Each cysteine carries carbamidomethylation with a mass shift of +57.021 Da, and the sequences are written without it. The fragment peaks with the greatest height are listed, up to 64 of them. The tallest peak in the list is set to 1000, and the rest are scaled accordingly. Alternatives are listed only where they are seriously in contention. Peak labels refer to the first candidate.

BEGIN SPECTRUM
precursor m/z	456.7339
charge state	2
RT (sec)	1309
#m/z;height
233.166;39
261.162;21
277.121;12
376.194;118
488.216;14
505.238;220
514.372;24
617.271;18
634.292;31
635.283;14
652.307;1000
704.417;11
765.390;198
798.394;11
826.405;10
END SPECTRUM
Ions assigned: 233.166 (a2+) | 261.162 (b2+) | 277.121 (internal-FE) | 376.194 (y4+) | 488.216 (y5-NH3+) | 505.238 (y5+) | 634.292 (y6-H2O+) | 635.283 (y6-NH3+) | 652.307 (y6+) | 765.390 (y7+)
Ranked matches:
1. FLFEGGSR (0.99)
Matched intensity: 96%
Residues the ladder does not order: G5-R8

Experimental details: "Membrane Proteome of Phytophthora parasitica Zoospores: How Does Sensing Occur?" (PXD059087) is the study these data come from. Derived from Phytophthora nicotianae. Sample conditions: material: zoospore flagella membrane fraction; time: zoospore stage; medium: V8 liquid medium, then 2% water agar for 7 days, zoospores released in water; extract: membrane-enriched (Mem-PER), SDS-PAGE gel band in-gel tryptic digest. Enzyme: trypsin. Note that the instrument was timsTOF Pro.